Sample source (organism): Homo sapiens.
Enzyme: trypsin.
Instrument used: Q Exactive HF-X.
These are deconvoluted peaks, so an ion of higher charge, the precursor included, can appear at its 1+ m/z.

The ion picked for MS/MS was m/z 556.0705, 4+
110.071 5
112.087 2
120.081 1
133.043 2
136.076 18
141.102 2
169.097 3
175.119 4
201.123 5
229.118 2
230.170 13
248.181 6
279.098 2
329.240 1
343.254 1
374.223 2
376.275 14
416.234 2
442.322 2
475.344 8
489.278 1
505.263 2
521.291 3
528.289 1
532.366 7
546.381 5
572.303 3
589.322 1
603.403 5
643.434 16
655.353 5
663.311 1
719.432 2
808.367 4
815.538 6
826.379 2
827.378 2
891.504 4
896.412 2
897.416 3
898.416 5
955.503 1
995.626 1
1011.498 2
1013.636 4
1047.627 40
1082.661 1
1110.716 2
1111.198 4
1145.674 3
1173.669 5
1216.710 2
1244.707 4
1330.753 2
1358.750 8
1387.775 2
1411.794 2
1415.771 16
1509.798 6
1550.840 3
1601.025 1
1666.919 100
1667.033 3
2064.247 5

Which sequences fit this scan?
(tmt)-VEK(tmt)PTC(cam)ANGYPAVK(tmt) (0.99)

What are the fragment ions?
376.275 -> y1 +K(tmt), 475.344 -> y2 +V, 546.381 -> y3 +A, 643.434 -> y4 +P, 329.240 -> b1 +(tmt)-V, 815.538 -> b3 +EK(tmt), 1013.636 -> b5 +PT, 1173.669 -> b6 +C(cam), 1244.707 -> b7 +A, 1358.750 -> b8 +N, 1415.771 -> b9 +G, 995.626 -> b5-H2O, 1145.674 -> a6, 1216.710 -> a7, 1330.753 -> a8, 1387.775 -> a9, 133.043 -> immonium C(cam), 136.076 -> immonium Y, 230.170 -> whole tag

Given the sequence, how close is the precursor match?
Calculation gives m/z 556.0709, hence an error of -0.7 ppm.

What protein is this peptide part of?
Mucin-5AC (MUC5AC, P98088), residues 4891 to 4904.

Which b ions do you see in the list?
b1, b3, b5, b6, b7, b8 and b9.